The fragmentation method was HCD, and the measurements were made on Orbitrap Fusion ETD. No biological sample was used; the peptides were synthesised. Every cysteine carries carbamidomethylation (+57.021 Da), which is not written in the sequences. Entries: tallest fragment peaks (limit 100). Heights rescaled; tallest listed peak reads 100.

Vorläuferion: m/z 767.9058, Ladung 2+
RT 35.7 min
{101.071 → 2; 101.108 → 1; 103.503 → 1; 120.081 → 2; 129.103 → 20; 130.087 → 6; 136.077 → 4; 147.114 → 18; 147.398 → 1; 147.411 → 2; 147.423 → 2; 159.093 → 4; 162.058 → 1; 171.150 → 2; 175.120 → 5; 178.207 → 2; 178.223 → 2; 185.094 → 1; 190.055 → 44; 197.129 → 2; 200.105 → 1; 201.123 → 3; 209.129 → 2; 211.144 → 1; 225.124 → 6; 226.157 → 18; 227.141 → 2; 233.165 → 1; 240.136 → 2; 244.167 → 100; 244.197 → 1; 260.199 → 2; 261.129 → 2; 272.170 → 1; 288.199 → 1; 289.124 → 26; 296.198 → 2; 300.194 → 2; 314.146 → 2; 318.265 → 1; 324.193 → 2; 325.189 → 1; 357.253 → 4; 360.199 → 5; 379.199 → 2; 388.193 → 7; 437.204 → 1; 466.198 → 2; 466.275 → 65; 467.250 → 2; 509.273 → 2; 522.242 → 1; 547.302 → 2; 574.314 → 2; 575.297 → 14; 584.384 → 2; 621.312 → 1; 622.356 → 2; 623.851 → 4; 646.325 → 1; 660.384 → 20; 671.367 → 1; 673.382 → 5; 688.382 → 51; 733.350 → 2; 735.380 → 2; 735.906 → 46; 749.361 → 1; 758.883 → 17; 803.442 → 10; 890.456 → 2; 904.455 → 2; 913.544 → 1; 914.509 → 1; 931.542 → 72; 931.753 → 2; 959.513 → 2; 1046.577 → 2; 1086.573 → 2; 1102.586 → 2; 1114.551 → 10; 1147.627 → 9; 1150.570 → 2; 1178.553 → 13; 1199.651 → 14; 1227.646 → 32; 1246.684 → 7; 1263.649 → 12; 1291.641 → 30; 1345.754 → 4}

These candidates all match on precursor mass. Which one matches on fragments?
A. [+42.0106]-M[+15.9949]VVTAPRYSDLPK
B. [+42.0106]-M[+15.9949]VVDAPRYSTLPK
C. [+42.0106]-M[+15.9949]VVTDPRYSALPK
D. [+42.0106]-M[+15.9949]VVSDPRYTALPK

The answer is C, [+42.0106]-M[+15.9949]VVTDPRYSALPK.

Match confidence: 0.90
Assigned peaks: y1 (147.114); y2 (244.167); y3 (357.253); y8 (931.542); y8^2 (466.275); y9 (1046.577); y10 (1147.627); y10^2 (574.314); y11 (1246.684); y11^2 (623.851); y12 (1345.754); y12^2 (673.382); b1 (190.055); b2 (289.124); b3 (388.193); b10 (1178.553); b11 (1291.641); b11^2 (646.325); y1-H2O (129.103); y1-NH3 (130.087); y2-H2O (226.157); y2-NH3 (227.141); y8-NH3 (914.509); b2-CH4SO (225.124); b3-CH4SO (324.193); b10-CH4SO (1114.551); b11-CH4SO (1227.646); a1 (162.058); a2 (261.129); a3 (360.199); a10 (1150.570); a11 (1263.649); precursor-CH4SO^2 (735.906); internal VT (201.123); internal LP (211.144); internal VVT (300.194); internal PRYSA (575.297); internal PRYSAL (688.382); K immonium (101.108); Y immonium (136.077)